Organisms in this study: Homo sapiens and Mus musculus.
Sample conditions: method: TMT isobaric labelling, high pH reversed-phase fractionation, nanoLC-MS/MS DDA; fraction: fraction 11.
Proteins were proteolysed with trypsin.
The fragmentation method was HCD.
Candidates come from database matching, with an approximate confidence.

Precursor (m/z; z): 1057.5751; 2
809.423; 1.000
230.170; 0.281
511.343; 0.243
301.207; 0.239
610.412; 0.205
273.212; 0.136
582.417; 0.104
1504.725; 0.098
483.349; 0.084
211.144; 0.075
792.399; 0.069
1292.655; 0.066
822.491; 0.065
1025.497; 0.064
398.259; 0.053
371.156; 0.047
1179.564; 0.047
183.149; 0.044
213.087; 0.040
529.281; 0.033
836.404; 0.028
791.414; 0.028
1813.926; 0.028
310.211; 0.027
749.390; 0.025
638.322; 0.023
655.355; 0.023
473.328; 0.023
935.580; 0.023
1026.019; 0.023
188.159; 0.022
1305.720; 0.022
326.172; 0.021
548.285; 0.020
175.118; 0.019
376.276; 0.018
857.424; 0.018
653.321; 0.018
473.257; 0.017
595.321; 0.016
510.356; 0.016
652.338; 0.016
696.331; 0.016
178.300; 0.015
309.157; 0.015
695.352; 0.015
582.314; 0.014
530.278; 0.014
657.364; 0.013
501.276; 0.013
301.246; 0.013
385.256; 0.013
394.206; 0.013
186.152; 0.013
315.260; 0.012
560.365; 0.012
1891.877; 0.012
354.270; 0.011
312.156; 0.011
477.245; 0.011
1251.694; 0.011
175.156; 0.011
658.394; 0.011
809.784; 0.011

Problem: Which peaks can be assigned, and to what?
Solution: 175.118 = y(1) | 183.149 = int. PL-CO | 211.144 = int. PL | 213.087 = int. PD | 230.170 = tag ion | 273.212 = a(1) | 301.207 = b(1) | 309.157 = int. PGPG | 310.211 = int. PLV | 312.156 = int. VPD | 326.172 = int. PDI | 371.156 = int. PSAD | 394.206 = int. PGPAA | 398.259 = b(2) | 477.245 = int. PGPGPA | 483.349 = a(3) | 501.276 = y(5) | 511.343 = b(3) | 582.417 = a(4) | 610.412 = b(4) | 638.322 = y(7)-NH3 | 655.355 = y(7) | 695.352 = y(8)-NH3 | 791.414 = y(9)-H2O | 792.399 = y(9)-NH3 | 809.423 = y(9) | 822.491 = b(6) | 935.580 = b(7) | 1179.564 = y(13) | 1292.655 = y(14) | 1305.720 = b(11) | 1504.725 = y(16) | 1813.926 = y(19)

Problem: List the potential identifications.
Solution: [+229.1629]-APLVPDIPSADPGPGPAASR - 99%

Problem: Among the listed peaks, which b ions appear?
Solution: b1, b2, b3, b4, b6, b7 and b11.